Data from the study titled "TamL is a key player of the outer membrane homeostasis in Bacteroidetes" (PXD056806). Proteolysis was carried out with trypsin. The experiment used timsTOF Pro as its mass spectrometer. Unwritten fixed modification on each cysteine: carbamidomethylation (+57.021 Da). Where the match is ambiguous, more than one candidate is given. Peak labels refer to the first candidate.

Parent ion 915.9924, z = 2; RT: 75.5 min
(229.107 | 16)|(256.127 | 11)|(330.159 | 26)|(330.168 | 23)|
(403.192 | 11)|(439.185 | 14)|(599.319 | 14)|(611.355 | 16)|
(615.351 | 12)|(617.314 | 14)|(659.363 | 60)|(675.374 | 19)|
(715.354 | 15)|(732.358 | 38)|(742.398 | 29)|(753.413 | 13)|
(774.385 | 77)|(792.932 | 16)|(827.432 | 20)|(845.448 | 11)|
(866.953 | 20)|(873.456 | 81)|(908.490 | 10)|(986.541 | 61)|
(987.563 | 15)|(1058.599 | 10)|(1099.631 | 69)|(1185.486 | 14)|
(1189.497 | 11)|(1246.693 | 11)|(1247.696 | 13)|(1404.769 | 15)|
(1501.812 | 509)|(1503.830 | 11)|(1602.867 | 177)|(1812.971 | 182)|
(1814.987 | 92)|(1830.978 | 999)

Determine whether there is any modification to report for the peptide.
Modifications to report: none.

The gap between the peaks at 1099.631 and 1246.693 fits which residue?
Observed 147.062, residue mass 147.068, matched to phenylalanine (F).

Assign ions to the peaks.
659.36 y5, 774.39 y6, 873.46 y7, 986.54 y8, 1099.63 y9, 1246.69 y10, 1404.77 y12, 1501.81 y13, 1602.87 y14, 330.17 b3, 732.36 b7, 845.45 b8, 742.40 y13-H2O++, 792.93 y14-H2O++, 827.43 b8-H2O, 1830.98 precursor, 256.13 int TPG, 1247.70 y10 isotope

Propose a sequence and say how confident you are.
  VETPGTFILVDHSIFR: high, 99%

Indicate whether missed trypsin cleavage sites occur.
No, none.

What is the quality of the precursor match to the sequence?
The calculated m/z equals 915.9911; accordingly, the error equals +1.5 ppm.

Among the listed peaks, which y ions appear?
y5, y6, y7, y8, y9, y10, y12, y13 and y14.

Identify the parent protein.
Copper-containing nitrite reductase (BKM63_13055, A0A1J7BRZ2), residues 303 to 318; the same sequence is also encoded elsewhere (other genes: 1).